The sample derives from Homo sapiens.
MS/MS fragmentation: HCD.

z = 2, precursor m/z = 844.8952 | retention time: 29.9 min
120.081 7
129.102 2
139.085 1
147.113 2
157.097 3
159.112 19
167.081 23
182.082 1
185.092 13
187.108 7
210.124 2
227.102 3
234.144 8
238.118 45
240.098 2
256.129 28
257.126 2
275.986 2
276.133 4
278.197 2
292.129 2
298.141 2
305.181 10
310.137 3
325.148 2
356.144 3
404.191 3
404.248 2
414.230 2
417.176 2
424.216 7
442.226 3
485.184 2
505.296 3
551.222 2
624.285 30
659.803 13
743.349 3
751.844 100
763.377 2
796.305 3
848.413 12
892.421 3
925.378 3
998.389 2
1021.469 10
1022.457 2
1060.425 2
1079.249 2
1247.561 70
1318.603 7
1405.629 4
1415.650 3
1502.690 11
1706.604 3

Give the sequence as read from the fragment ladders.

The precursor ion at m/z 844.8952 carries charge 2+, so its neutral mass is 1687.776 Da.

For the y series, read from the C-terminus and start from water plus a proton (19.018):
y1 147.113: +128.095 = K
y2 234.144: +87.031 = S
y3 305.181: +71.037 = A
y4 404.248: +99.067 = V
y5 505.296: +101.048 = T
y7 763.377: +258.081 = possibly E + E
y8 892.421: +129.044 = E
y9 1021.469: +129.048 = E
y11 1247.561: +226.092 = a gap that fits E + P (order open)
y12 1318.603: +71.042 = A
y13 1405.629: +87.026 = S
y14 1502.690: +97.061 = P
Going from the last y ion to the whole peptide (MH+): 186.09 = a gap that fits W, or S + V (order open)

b series read N-terminus first; origin at a proton (1.007):
b2 187.108: +186.101 = a gap that fits S + V (order open)
b? 442.226: +255.118 = a gap, not read here

Combined: {186.101}PSA{226.092}EE{258.081}TVASK. These steps give only the mass of each gap.

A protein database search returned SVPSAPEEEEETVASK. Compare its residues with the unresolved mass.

186.101: SV, 186.100 by calculation
226.092: PE, 226.095 by calculation
258.081: EE, 258.085 by calculation
Peptide mass: 1687.779 Da (calculated).

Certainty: high, 99%
Assigned peaks: 129.10 y1-H2O+; 147.11 y1+; 157.10 internal PS-CO; 159.11 a2+; 167.08 internal PS-H2O; 185.09 internal PS; 187.11 b2+; 227.10 internal PE; 234.14 y2+; 238.12 internal PSA-H2O; 256.13 internal PSA; 298.14 internal APE; 305.18 y3+; 356.14 internal PEE; 404.25 y4+; 424.22 b5-H2O+; 442.23 b5+; 485.18 internal PEEE; 505.30 y5+; 624.29 y11++; 659.80 y12++; 751.84 y14++; 763.38 y7+; 892.42 y8+; 1021.47 y9+; 1247.56 y11+; 1318.60 y12+; 1405.63 y13+; 1502.69 y14+